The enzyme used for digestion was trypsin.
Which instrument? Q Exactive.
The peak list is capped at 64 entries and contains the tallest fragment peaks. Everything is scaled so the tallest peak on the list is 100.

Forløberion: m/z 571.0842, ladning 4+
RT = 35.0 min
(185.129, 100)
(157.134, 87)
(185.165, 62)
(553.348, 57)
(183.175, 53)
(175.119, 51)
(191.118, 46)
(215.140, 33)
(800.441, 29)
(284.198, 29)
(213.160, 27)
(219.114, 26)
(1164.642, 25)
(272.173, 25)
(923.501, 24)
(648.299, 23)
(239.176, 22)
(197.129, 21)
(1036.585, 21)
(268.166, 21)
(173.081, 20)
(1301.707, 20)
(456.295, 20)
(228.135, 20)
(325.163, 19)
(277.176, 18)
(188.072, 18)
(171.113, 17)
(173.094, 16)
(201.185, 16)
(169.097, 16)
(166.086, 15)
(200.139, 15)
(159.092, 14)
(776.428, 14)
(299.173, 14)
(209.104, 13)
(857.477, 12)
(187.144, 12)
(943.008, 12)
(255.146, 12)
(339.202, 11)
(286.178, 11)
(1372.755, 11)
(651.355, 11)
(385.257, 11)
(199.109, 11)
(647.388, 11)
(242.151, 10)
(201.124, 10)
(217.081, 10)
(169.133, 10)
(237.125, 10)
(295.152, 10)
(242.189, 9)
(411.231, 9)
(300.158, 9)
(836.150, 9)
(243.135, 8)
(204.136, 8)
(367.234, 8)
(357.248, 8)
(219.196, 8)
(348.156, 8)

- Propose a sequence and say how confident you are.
  LAVLTAINIAHQLFESEKKR (secure, 99%)

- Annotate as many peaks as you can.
  175.119  y1
647.388  y5
776.428  y6
923.501  y7
1036.585  y8
1164.642  y9
1301.707  y10
651.355  y10^2+
1372.755  y11
800.441  y13^2+
185.129  b2
284.198  b3
157.134  a2
268.166  internal LTA-18
286.178  internal LTA
299.173  internal AIN

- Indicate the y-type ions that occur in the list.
  y1, y5, y6, y7, y8, y9, y10, y11 and y13.